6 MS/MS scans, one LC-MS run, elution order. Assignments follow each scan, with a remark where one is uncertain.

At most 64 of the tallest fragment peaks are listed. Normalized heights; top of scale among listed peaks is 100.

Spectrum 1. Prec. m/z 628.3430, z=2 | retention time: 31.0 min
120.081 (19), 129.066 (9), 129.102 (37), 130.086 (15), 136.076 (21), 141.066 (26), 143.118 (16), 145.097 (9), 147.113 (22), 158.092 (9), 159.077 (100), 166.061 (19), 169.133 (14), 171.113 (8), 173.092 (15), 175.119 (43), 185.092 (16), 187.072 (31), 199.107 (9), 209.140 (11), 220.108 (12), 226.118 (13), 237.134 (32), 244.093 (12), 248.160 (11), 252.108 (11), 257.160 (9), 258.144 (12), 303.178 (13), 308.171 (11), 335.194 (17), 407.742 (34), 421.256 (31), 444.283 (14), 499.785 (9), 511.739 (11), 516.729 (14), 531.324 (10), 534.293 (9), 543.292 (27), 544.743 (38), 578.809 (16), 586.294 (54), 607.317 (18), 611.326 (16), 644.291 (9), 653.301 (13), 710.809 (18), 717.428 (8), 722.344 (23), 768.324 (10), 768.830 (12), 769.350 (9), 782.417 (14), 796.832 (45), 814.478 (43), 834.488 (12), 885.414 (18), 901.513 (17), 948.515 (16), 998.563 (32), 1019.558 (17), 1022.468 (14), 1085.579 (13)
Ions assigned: none
Best candidate: no peptide assigned

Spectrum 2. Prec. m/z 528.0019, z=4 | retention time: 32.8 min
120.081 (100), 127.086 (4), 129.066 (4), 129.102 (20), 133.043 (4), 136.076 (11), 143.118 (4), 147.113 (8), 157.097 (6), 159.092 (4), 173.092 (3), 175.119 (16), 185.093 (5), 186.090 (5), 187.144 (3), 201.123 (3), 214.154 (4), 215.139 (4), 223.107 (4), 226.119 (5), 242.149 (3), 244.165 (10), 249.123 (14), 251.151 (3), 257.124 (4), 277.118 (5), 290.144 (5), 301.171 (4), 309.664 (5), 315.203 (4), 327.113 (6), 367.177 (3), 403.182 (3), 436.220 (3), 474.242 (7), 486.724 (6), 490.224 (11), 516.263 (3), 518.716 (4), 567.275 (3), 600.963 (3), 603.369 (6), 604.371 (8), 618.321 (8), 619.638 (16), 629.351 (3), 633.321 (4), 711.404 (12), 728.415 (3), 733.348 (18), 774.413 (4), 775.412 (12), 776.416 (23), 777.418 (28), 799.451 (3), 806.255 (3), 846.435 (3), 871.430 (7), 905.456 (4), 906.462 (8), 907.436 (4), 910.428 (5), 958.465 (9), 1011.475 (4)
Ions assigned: 120.08 immonium F, 175.12 y1, 242.15 internal-IGA, 257.12 internal-ANA, 290.14 y2, 309.66 y5²⁺, 367.18 y6²⁺, 474.24 y8²⁺, 490.22 b4, 567.28 y10²⁺, 618.32 y5, 733.35 y6, 846.44 y7, 910.43 b17²⁺
Best candidate: [Carbamidomethyl]-FGVEMIGANADTIDKAEDR (very low, 35%)

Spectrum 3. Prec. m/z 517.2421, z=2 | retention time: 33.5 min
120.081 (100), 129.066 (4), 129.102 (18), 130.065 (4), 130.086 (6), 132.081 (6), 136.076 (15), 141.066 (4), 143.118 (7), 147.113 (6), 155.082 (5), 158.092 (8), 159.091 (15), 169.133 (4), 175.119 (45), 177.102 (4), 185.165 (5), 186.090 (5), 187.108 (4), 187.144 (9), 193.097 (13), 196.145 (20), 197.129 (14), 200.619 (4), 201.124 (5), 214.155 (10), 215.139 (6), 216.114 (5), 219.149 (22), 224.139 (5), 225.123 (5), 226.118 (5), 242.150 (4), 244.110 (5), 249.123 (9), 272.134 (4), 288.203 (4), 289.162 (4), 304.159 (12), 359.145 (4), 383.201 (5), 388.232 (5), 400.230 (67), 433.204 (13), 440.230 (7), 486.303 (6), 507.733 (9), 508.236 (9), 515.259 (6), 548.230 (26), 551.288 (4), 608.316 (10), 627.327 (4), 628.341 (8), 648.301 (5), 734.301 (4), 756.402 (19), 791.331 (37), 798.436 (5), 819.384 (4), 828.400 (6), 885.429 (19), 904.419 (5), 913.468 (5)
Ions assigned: 158.09 y1-NH3, 159.09 immonium W, 175.12 y1, 214.16 a2, 224.14 b2-H2O, 225.12 b2-NH3, 242.15 b2, 304.16 y2, 359.15 y5-NH3²⁺, 433.20 y3, 507.73 precursor-H2O²⁺, 508.24 precursor-H2O²⁺ isotope, 548.23 y4, 791.33 y6, 904.42 y7
Best candidate: QLGWDEER as its M+1 isotope (high, 99%)
Explained intensity: 29%

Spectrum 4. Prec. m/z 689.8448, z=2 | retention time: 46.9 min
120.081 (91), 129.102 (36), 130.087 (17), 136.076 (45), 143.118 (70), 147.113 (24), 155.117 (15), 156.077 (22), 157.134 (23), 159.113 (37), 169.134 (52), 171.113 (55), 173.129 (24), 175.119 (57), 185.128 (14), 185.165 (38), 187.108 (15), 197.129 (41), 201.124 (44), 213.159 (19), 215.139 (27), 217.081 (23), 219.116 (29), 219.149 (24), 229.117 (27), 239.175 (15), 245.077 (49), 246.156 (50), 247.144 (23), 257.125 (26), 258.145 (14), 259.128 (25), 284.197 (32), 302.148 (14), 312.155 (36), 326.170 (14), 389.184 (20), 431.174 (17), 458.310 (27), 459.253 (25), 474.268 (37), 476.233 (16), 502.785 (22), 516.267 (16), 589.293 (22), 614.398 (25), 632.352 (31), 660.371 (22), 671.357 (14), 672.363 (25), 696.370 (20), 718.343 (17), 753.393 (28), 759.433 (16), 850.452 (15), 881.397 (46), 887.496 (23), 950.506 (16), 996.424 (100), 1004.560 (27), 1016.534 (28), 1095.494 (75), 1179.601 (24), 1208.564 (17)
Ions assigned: 120.08 immonium F, 175.12 y1, 219.15 a2, 246.16 y2, 247.14 b2, 474.27 y4, 589.29 y5
Best candidate: FVIVTDDDIN[Deamidated]AR (medium, 65%) / VALEEAYEQAQK (very low, 15%)

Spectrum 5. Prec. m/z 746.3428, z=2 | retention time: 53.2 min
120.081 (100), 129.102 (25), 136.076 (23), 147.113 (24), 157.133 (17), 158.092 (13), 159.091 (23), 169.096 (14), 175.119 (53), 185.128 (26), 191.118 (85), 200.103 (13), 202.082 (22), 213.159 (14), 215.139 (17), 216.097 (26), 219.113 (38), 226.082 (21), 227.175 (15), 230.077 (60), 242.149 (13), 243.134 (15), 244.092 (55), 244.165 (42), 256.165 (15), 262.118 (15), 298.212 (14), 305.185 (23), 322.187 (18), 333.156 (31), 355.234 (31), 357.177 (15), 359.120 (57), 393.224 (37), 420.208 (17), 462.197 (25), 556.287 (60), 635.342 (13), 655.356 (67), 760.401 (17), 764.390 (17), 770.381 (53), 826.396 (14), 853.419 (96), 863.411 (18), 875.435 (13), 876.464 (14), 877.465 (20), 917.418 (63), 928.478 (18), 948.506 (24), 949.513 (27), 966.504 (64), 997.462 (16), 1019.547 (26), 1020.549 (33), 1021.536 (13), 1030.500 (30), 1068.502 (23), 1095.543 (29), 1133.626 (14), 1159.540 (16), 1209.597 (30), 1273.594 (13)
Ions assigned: 120.08 immonium F, 136.08 immonium Y, 158.09 y1-NH3, 175.12 y1, 191.12 a2, 219.11 b2, 322.19 y2, 333.16 b3, 357.18 internal-NEI, 393.22 y3, 462.20 b4, 556.29 y4, 655.36 y5, 770.38 y6, 853.42 y7-CH4SO, 917.42 y7, 966.50 y8-CH4SO, 1030.50 y8, 1095.54 y9-CH4SO, 1159.54 y9, 1273.59 y10
Best candidate: AFNEIM[Oxidation]DVYAFR (fairly high, 90%)
Explained intensity: 49%

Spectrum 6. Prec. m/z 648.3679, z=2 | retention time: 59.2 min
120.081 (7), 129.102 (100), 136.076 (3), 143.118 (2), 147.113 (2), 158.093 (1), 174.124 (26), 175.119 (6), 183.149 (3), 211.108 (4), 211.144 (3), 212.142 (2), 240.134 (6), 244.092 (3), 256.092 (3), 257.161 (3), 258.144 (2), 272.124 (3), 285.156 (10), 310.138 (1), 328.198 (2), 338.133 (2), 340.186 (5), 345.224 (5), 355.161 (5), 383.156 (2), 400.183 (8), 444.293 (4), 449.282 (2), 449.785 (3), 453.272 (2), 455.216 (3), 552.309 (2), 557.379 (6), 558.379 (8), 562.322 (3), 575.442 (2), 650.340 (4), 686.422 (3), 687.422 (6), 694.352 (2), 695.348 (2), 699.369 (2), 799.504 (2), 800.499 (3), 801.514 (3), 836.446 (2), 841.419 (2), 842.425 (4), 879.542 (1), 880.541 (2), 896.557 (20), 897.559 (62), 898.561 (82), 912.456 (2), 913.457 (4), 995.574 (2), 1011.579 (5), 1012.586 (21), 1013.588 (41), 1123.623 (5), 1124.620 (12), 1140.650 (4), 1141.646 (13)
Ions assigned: 129.10 a1, 158.09 y1-NH3, 175.12 y1, 257.16 a2, 285.16 b2, 328.20 y3-NH3, 340.19 internal-PLE, 345.22 y3, 383.16 b3-NH3, 400.18 b3, 444.29 y4, 453.27 internal-PLEI, 455.22 internal-DPLE, 557.38 y5, 686.42 y6, 799.50 y7, 896.56 y8, 1011.58 y9
Best candidate: [Carbamidomethyl]-VQDPLEIVGLR (medium, 75%)

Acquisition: The peptides result from digestion with trypsin. Fragment spectra were generated by HCD and measured on Q Exactive Plus.